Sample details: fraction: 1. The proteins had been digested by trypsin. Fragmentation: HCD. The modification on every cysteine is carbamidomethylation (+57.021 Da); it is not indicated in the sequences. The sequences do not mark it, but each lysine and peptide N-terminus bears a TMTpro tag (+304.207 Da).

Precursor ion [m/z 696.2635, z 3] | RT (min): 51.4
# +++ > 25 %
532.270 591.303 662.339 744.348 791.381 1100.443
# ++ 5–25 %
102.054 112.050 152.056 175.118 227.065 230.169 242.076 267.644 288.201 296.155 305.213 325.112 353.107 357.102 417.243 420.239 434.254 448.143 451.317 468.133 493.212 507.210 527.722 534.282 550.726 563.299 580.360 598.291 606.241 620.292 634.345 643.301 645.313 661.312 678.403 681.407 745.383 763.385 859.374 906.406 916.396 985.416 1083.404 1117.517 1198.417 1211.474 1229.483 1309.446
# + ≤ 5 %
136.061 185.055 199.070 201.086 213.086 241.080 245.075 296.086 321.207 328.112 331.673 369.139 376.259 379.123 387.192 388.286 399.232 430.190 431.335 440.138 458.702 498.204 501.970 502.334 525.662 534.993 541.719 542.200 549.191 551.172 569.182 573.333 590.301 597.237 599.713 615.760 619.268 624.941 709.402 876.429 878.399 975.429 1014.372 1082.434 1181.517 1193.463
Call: DNGAEDS(+79.97)GDT(+79.97)EDELR
How sure: confident
Runners-up: n/a
Chemical formula: C69[13C]7H122N20[15N]2O42P2
Theoretical neutral mass: 2085.7738 Da
Precursor mass error: -2.4 ppm
Share of listed intensity explained: 55%
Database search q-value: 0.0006
Residues whose order the peaks leave open: G8-T10
Identified fragments: 102.054 imm(E), 175.118 y1, 201.086 internal AE, 227.065 internal ED-H2O, 245.075 internal ED, 288.201 y2, 305.213 tag ion, 399.232 y3-H2O, 417.243 y3, 420.239 b1, 430.190 y7-H3PO4²⁺, 458.702 y8-H3PO4²⁺, 532.270 y4, 534.282 b2, 542.200 y9-H3PO4²⁺, 591.303 b3, 599.713 y10-H3PO4²⁺, 634.345 a4, 643.301 y5-H2O, 645.313 b4-NH3, 661.312 y5, 662.339 b4, 744.348 y6-H3PO4, 763.385 a5, 791.381 b5, 859.374 y7-H3PO4, 906.406 b6, 916.396 y8-H3PO4, 975.429 b7-H3PO4, 1014.372 y8, 1198.417 y10-H3PO4